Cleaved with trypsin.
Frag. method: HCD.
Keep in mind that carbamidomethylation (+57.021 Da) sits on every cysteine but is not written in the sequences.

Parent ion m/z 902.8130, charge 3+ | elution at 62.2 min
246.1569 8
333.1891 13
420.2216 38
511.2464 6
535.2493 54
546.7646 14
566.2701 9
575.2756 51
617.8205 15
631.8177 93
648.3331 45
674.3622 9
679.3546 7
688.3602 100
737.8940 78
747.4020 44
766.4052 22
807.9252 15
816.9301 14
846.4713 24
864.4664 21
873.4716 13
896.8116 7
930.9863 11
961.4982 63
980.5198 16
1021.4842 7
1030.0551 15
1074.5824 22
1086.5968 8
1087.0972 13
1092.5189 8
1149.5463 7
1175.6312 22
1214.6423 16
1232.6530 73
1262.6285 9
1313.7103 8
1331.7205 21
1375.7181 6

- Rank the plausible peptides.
  KGHAGDGGGGGGLAGLLVGTLDVVLDSSAR
Confidence in the match: 0.99

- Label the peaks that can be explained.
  {"688.3602": "b17²⁺", "631.8177": "b16²⁺", "737.8940": "b18²⁺", "1232.6530": "y12", "961.4982": "y9", "535.2493": "y5", "575.2756": "b15²⁺", "648.3331": "y6", "747.4020": "y7", "420.2216": "y4", "846.4713": "y8", "1074.5824": "y10", "766.4052": "b19²⁺", "1175.6312": "y11", "1331.7205": "y13", "864.4664": "b21-H2O²⁺", "980.5198": "b23²⁺", "1214.6423": "y12-H2O", "1030.0551": "b24²⁺", "807.9252": "b20-H2O²⁺", "816.9301": "b20²⁺", "546.7646": "b14²⁺", "333.1891": "y3", "1087.0972": "b25²⁺ iso1", "873.4716": "b21²⁺", "930.9863": "b22²⁺", "566.2701": "b6", "1262.6285": "b16", "1086.5968": "b25²⁺", "1092.5189": "b14", "1313.7103": "y13-H2O", "246.1569": "y2", "679.3546": "b17-H2O²⁺", "896.8116": "parent-H2O³⁺", "1149.5463": "b15", "1021.4842": "b13", "1375.7181": "b17", "511.2464": "b13²⁺"}